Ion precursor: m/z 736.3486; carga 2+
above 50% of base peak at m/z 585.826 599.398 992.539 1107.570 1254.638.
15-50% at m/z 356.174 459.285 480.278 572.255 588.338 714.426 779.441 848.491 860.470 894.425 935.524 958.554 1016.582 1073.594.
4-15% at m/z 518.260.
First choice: GC[Carbamidomethyl]FDGSLFEQIAK
Assignment confidence: 0.99
Molecular formula: C65H98N16O21S; Monoisotopic mass: 1470.6813 Da; Precursor error: +0.9 ppm; Explained intensity: 46%; Bond coverage: 7 of 12; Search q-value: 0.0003; Source protein: Probable peroxygenase 3 (PXG3, O22788); Observed mass: 1470.683 Da; Residues whose order the peaks leave open: G1-C2, L7-F8, Q10-K13
Fragment assignments: [(459.285, "y4"), (518.260, "int. LFEQ"), (588.338, "y5"), (848.491, "y7"), (935.524, "y8"), (992.539, "y9"), (1107.570, "y10"), (1254.638, "y11")]

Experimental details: The sample is from Arabidopsis thaliana. Sample details: strain: Col-0; time: 2.5 weeks growth; medium: soil, 16 hour photoperiod. The sample was digested using trypsin. Mass spectrometer: Q Exactive.